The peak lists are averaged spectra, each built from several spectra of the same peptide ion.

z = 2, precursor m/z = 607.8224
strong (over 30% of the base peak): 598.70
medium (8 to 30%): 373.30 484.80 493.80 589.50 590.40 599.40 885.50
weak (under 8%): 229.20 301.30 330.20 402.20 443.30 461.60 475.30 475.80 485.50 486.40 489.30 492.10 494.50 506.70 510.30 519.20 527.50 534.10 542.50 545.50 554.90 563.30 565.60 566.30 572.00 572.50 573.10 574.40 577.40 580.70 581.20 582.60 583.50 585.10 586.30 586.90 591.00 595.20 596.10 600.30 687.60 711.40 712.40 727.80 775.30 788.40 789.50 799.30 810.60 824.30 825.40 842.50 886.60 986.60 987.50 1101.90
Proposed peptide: IDTPTSNLPTR 0.99
Molecular formula: C51H87N15O19
Matched intensity: 53%
Bond coverage: 4 of 10
Species: Schizosaccharomyces pombe
Assigned peaks:
330.20  b3
373.30  y3
443.30  y8^2
484.80  y9-H2O^2
486.40  y4
493.80  y9^2
598.70  p-H2O^2
711.40  b7-H2O
842.50  b8
885.50  y8
886.60  y8 isotope
986.60  y9
987.50  y9 isotope

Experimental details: Derived from Schizosaccharomyces pombe. Fragmentation used: CID. The fragment scans are low resolution (about ±0.5 m/z).